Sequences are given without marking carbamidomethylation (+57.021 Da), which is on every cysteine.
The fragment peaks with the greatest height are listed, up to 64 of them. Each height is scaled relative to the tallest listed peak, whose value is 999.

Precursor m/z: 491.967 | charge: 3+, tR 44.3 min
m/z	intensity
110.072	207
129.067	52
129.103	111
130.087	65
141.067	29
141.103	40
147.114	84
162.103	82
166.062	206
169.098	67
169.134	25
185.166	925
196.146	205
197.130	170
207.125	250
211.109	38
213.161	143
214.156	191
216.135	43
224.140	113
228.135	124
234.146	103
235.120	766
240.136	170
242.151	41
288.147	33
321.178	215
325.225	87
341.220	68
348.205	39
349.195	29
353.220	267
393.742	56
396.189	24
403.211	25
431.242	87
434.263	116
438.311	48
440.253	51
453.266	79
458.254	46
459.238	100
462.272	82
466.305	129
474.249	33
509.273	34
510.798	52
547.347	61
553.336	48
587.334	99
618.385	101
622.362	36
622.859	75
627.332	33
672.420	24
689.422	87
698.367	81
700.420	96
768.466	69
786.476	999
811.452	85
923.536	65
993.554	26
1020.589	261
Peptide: LVQLPHPAALISSK (0.99)
PTMs: none
Elemental formula: C68H116N18O18
Calculated monoisotopic mass: 1472.8715 Da
Explained intensity: 78%
From protein: TBC1 domain family member 25 (TBC1D25, Q3MII6)
Ion assignments: 110.072 (imm(H)), 129.103 (y1-H2O+), 130.087 (y1-NH3+), 141.103 (int(PA-CO)), 147.114 (y1+), 169.098 (int(PA)), 185.166 (a2+), 207.125 (int(PH-CO)), 213.161 (b2+), 214.156 (int(QL-CO)), 216.135 (y2-H2O+), 228.135 (int(VQ)), 234.146 (y2+), 235.120 (int(PH)), 240.136 (int(PAA)), 242.151 (int(QL)), 321.178 (y3+), 341.220 (b3+), 348.205 (int(LPH)), 353.220 (int(PAAL)), 393.742 (y8++), 403.211 (int(PHPA)), 434.263 (y4+), 453.266 (y9-H2O++), 462.272 (y9++), 466.305 (int(PAALI)), 474.249 (int(PHPAA)), 510.798 (y10++), 547.347 (y5+), 553.336 (int(PAALIS)), 587.334 (int(PHPAAL)), 618.385 (y6+), 622.362 (y12-H2O++), 622.859 (y12-NH3++), 689.422 (y7+), 768.466 (y8-H2O+), 786.476 (y8+), 923.536 (y9+), 1020.589 (y10+)

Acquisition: Source species: Homo sapiens. MS2 fragmentation method: HCD.